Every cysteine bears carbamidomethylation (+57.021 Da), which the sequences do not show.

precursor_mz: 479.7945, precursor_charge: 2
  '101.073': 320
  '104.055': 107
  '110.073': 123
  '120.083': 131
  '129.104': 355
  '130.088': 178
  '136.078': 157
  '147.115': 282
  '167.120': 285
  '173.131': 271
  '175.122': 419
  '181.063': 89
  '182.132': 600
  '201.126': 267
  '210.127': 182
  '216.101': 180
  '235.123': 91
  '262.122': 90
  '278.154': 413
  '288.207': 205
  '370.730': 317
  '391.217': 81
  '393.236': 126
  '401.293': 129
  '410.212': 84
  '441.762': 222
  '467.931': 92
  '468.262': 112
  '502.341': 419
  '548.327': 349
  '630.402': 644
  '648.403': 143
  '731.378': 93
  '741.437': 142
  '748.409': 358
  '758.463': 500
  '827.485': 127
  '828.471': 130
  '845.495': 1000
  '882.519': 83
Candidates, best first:
#1 ISQQTLIR (prob. 99%)
Elemental formula: C41H75N13O13 | Calculated monoisotopic mass: 957.5607 Da | Mass error: +14.3 ppm | Matched intensity: 51% | Bond coverage: 7 of 7 | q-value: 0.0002 | Protein's organism: Brochothrix thermosphacta | Measured neutral mass: 957.574 Da | Order taken from the database: none
Assigned peaks: y7 at 845.50 | y5 at 630.40 | y6 at 758.46 | y1 at 175.12 | y4 at 502.34 | imm Q at 101.07 | y6-H2O++ at 370.73 | a2 at 173.13 | b2 at 201.13 | y2 at 288.21 | int SQ at 216.10 | y6-NH3 at 741.44 | y7-NH3 at 828.47 | y3 at 401.29 | y7-H2O at 827.49

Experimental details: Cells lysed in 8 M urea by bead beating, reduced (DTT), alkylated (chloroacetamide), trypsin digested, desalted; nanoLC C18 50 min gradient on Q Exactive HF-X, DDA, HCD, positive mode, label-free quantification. Proteins were digested with trypsin. Recorded with HCD fragmentation (instrument: Q Exactive HF-X).